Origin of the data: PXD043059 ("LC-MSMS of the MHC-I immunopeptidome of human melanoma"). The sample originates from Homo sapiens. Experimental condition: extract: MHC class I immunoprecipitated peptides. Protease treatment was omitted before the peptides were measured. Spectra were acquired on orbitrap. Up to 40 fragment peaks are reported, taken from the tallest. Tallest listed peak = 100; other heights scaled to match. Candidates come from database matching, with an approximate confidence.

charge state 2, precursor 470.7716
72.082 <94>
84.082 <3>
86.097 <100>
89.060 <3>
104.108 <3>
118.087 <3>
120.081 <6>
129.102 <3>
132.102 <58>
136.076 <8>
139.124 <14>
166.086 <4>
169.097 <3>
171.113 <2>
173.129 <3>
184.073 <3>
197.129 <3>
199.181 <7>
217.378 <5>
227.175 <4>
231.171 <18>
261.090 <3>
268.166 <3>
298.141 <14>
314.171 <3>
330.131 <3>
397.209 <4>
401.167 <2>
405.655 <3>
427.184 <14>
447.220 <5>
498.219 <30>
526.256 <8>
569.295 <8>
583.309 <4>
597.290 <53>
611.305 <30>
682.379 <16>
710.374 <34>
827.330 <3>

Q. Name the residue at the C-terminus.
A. Residue: leucine or isoleucine (L/I).

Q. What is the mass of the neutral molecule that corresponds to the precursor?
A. From (m/z − 1.00728) × 2 we get 939.529 Da.

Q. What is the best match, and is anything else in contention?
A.
1. VPAEEAIVL, probability 99%

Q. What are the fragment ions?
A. 72.08 = immonium V; 86.10 = immonium L/I; 132.10 = y(1); 169.10 = internal PA; 197.13 = b(2); 231.17 = y(2); 268.17 = b(3); 298.14 = internal PAE; 314.17 = internal EAI; 330.13 = internal AEE; 397.21 = b(4); 401.17 = internal AEEA; 427.18 = internal PAEE; 498.22 = internal PAEEA; 526.26 = b(5); 569.30 = a(6); 597.29 = b(6); 611.31 = internal PAEEAI; 682.38 = a(7); 710.37 = b(7)

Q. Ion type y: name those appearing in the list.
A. y1 and y2.

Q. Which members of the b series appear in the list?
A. b2, b3, b4, b5, b6 and b7.

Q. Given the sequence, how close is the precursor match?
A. Using the theoretical m/z of 470.7711, one obtains an error of +1.0 ppm.

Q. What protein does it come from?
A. FRAS1-related extracellular matrix protein 2 (FREM2, Q5SZK8), residues 66 to 74.